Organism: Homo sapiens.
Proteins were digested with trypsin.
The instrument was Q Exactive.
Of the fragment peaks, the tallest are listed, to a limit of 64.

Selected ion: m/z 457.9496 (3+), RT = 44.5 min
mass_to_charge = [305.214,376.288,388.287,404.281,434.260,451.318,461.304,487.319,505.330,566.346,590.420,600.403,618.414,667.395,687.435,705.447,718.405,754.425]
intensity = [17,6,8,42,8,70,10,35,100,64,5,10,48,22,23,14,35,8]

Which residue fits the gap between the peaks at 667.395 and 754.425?
The gap amounts to 87.030; the matching residue is serine (S) at residue mass 87.032.

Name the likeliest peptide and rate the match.
[+304.2071]-VTLSTDK[+304.2071]
Conf.: 0.99

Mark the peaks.
| m/z | ion |
|---|---|
| 505.330 | b2 |
| 451.318 | y1 |
| 566.346 | y2 |
| 618.414 | b3 |
| 404.281 | b1 |
| 487.319 | b2-H2O |
| 687.435 | b4-H2O |
| 667.395 | y3 |
| 305.214 | cleaved tag |
| 705.447 | b4 |
| 600.403 | b3-H2O |
| 754.425 | y4 |
| 434.260 | y5(2+) |
| 376.288 | a1 |
| 590.420 | a3 |